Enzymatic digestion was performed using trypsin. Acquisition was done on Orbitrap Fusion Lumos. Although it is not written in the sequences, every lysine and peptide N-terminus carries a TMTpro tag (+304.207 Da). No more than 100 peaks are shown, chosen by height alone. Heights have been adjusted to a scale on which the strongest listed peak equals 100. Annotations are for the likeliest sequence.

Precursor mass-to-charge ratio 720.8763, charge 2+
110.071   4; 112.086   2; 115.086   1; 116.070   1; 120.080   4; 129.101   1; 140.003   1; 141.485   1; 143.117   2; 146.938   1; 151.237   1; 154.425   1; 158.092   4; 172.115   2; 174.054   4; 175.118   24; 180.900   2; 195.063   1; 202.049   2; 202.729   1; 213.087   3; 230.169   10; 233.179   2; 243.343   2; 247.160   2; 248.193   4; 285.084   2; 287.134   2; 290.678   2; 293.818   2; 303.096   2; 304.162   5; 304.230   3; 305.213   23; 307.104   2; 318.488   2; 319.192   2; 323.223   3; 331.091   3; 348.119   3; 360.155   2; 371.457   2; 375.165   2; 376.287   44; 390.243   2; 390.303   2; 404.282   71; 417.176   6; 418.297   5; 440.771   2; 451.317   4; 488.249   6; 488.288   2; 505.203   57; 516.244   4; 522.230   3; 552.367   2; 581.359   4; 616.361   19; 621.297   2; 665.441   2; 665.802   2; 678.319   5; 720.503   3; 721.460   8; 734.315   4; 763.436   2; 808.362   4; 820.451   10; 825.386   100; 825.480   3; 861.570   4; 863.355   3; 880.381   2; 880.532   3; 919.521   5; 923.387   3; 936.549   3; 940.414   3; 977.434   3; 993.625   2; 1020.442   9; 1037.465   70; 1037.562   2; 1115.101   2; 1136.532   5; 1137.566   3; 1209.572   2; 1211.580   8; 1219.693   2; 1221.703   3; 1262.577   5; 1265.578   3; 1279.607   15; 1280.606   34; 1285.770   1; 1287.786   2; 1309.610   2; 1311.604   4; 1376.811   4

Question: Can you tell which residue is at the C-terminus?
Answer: Arginine, R.

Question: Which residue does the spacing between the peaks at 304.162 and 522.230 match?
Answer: The step is 218.068; tryptophan (W) with dioxidation has residue mass 218.069 and matches it.

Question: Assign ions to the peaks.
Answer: 825.386 is y6, 404.282 is b1, 1037.465 is y8, 505.203 is y3-NH3, 376.287 is a1, 175.118 is y1, 305.213 is intact tag, 616.361 is b3, 820.451 is b5, 1020.442 is y8-NH3, 417.176 is int(PDFG), 678.319 is y5, 304.162 is y2, 919.521 is b6, 734.315 is int(PDFGVW(+31.99)), 808.362 is y6-NH3, 516.244 is int(PDFGV), 158.092 is y1-NH3, 120.080 is immonium F, 522.230 is y3, 940.414 is y7, 348.119 is int(W(+31.99)E), 213.087 is int(PD), 923.387 is y7-NH3, 621.297 is y4, 375.165 is int(GVW(+31.99)), 287.134 is y2-NH3, 112.086 is immonium R-NH3, 763.436 is b4, 360.155 is int(PDF)

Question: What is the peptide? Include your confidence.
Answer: VPDFGVW(+31.99)ER
ID confidence: 90%

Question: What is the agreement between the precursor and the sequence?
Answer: The error is +0.7 ppm relative to the theoretical m/z of 720.8758.

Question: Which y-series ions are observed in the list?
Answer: y1, y2, y3, y4, y5, y6, y7 and y8.

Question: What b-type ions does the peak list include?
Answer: b1, b3, b4, b5 and b6.